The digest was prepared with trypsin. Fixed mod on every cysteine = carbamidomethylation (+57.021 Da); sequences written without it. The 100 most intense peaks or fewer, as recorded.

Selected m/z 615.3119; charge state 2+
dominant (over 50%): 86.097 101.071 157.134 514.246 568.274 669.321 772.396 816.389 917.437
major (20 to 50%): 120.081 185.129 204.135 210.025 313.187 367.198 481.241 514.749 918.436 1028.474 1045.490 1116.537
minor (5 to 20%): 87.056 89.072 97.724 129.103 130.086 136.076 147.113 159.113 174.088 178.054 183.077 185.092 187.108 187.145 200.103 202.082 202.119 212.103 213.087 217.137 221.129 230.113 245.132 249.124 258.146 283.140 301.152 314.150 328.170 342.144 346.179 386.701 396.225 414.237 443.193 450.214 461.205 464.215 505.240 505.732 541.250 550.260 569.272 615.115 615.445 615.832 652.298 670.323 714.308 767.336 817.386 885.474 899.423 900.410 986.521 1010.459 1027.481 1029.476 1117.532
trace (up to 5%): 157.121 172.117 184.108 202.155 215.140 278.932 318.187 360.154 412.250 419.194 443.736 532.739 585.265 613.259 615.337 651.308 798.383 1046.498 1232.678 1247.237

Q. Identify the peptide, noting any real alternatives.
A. LAQTFTSNYGK - high, 99%

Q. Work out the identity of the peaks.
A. 86.097 immonium L/I; 87.056 immonium N; 101.071 immonium Q; 120.081 immonium F; 129.103 y1-H2O; 130.086 y1-NH3; 136.076 immonium Y; 147.113 y1; 157.134 a2; 174.088 internal SN-CO; 185.129 b2; 187.108 y2-NH3; 200.103 internal AQ; 202.082 internal SN; 202.119 internal QT-CO; 204.135 y2; 212.103 internal QT-H2O; 221.129 internal TF-CO; 230.113 internal QT; 249.124 internal TF; 283.140 internal AQT-H2O; 301.152 internal AQT; 313.187 b3; 367.198 y3; 396.225 b4-H2O; 414.237 b4; 450.214 y8-H2O^2+; 464.215 y4-NH3; 481.241 y4; 514.246 y9-H2O^2+; 514.749 y9-H2O^2+ isotope; 550.260 y5-H2O; 568.274 y5; 569.272 y5 isotope; 651.308 y6-H2O; 652.298 y6-NH3; 669.321 y6; 670.323 y6 isotope; 798.383 y7-H2O; 816.389 y7; 817.386 y7 isotope; 899.423 y8-H2O; 900.410 y8-NH3; 917.437 y8; 918.436 y8 isotope; 1027.481 y9-H2O; 1028.474 y9-NH3; 1029.476 y9-NH3 isotope; 1045.490 y9; 1046.498 y9 isotope; 1116.537 y10; 1117.532 y10 isotope

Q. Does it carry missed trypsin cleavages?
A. No site was missed.